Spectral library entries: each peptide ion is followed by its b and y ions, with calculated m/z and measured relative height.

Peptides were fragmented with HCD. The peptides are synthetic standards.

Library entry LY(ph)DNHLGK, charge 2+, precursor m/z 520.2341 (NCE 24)
147.113 (rel. int. 20) = y1
204.134 (rel. int. 73) = y2
317.218 (rel. int. 35) = y3
342.177 (rel. int. 2) = y6++
357.121 (rel. int. 71) = b2
362.129 (rel. int. 11) = b5++
418.671 (rel. int. 7) = b6++
447.181 (rel. int. 13) = b7++
454.277 (rel. int. 13) = y4
463.692 (rel. int. 87) = y7++
472.148 (rel. int. 27) = b3
568.320 (rel. int. 29) = y5
586.191 (rel. int. 8) = b4
683.347 (rel. int. 100) = y6
723.250 (rel. int. 48) = b5
836.334 (rel. int. 64) = b6
893.355 (rel. int. 23) = b7
926.377 (rel. int. 68) = y7

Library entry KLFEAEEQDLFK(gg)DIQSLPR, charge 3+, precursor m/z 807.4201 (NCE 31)
175.119 (rel. int. 8) = y1
242.186 (rel. int. 7) = b2
272.172 (rel. int. 62) = y2
385.256 (rel. int. 14) = y3
389.255 (rel. int. 7) = b3
472.288 (rel. int. 43) = y4
518.297 (rel. int. 8) = b4
535.801 (rel. int. 33) = y8++
545.756 (rel. int. 11) = b9++
589.334 (rel. int. 9) = b5
600.346 (rel. int. 51) = y5
602.298 (rel. int. 3) = b10++
609.336 (rel. int. 31) = y9++
665.878 (rel. int. 11) = y10++
713.430 (rel. int. 39) = y6
718.377 (rel. int. 14) = b6
723.391 (rel. int. 4) = y11++
787.420 (rel. int. 5) = y12++
796.901 (rel. int. 9) = b12++
828.457 (rel. int. 100) = y7
847.420 (rel. int. 13) = b7
851.942 (rel. int. 3) = y13++
854.415 (rel. int. 13) = b13++
910.957 (rel. int. 5) = b14++
916.463 (rel. int. 5) = y14++
951.981 (rel. int. 10) = y15++
974.986 (rel. int. 3) = b15++
975.478 (rel. int. 13) = b8
1016.503 (rel. int. 7) = y16++
1018.502 (rel. int. 3) = b16++
1070.595 (rel. int. 49) = y8
1075.044 (rel. int. 5) = b17++
1090.037 (rel. int. 25) = y17++
1090.505 (rel. int. 60) = b9
1146.579 (rel. int. 6) = y18++
1203.589 (rel. int. 29) = b10
1217.664 (rel. int. 32) = y9
1330.748 (rel. int. 7) = y10
1350.658 (rel. int. 22) = b11
1445.775 (rel. int. 4) = y11

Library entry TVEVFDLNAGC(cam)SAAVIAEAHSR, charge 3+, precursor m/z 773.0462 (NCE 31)
175.119 (rel. int. 20) = y1
201.123 (rel. int. 100) = b2
262.151 (rel. int. 15) = y2
330.166 (rel. int. 71) = b3
399.210 (rel. int. 15) = y3
429.234 (rel. int. 18) = b4
470.247 (rel. int. 26) = y4
556.296 (rel. int. 3) = y11++
576.303 (rel. int. 6) = b5
599.290 (rel. int. 22) = y5
664.822 (rel. int. 6) = y13++
670.327 (rel. int. 52) = y6
691.330 (rel. int. 5) = b6
700.341 (rel. int. 10) = y14++
757.362 (rel. int. 12) = y15++
783.411 (rel. int. 54) = y7
804.414 (rel. int. 3) = b7
813.904 (rel. int. 5) = y16++
871.418 (rel. int. 4) = y17++
882.479 (rel. int. 36) = y8
918.457 (rel. int. 4) = b8
944.952 (rel. int. 8) = y18++
953.516 (rel. int. 30) = y9
989.494 (rel. int. 3) = b9
994.486 (rel. int. 4) = y19++
1024.553 (rel. int. 19) = y10
1111.585 (rel. int. 23) = y11
1271.616 (rel. int. 9) = y12
1328.638 (rel. int. 20) = y13
1399.675 (rel. int. 9) = y14
1513.718 (rel. int. 6) = y15

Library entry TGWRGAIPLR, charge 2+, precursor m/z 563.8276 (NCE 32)
159.076 (rel. int. 4) = b2
175.119 (rel. int. 100) = y1
288.203 (rel. int. 3) = y2
345.156 (rel. int. 7) = b3
371.703 (rel. int. 2) = b7++
385.256 (rel. int. 34) = y3
391.753 (rel. int. 4) = y7++
420.230 (rel. int. 16) = b8++
476.772 (rel. int. 6) = b9++
484.793 (rel. int. 5) = y8++
498.340 (rel. int. 7) = y4
501.257 (rel. int. 14) = b4
513.304 (rel. int. 5) = y9++
569.377 (rel. int. 9) = y5
626.398 (rel. int. 62) = y6
629.315 (rel. int. 8) = b6
742.399 (rel. int. 71) = b7
839.452 (rel. int. 2) = b8
952.536 (rel. int. 52) = b9

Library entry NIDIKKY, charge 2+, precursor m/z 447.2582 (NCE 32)
182.081 (rel. int. 98) = y1
228.134 (rel. int. 34) = b2
276.181 (rel. int. 5) = y4++
310.176 (rel. int. 93) = y2
333.695 (rel. int. 9) = y5++
343.161 (rel. int. 21) = b3
390.237 (rel. int. 21) = y6++
438.271 (rel. int. 49) = y3
456.245 (rel. int. 2) = b4
551.355 (rel. int. 28) = y4
584.340 (rel. int. 49) = b5
666.382 (rel. int. 100) = y5
779.466 (rel. int. 10) = y6

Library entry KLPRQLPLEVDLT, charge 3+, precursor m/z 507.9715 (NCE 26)
120.066 (rel. int. 28) = y1
233.150 (rel. int. 4) = y2
242.186 (rel. int. 2) = b2
368.745 (rel. int. 2) = b6++
417.271 (rel. int. 1) = b7++
473.813 (rel. int. 5) = b8++
538.335 (rel. int. 19) = b9++
587.869 (rel. int. 9) = b10++
645.382 (rel. int. 100) = b11++
701.924 (rel. int. 26) = b12++
736.483 (rel. int. 3) = b6

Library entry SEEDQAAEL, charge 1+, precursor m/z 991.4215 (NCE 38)
132.102 (rel. int. 2) = y1
217.082 (rel. int. 100) = b2
346.124 (rel. int. 34) = b3
461.151 (rel. int. 25) = b4
589.210 (rel. int. 5) = b5
660.247 (rel. int. 8) = b6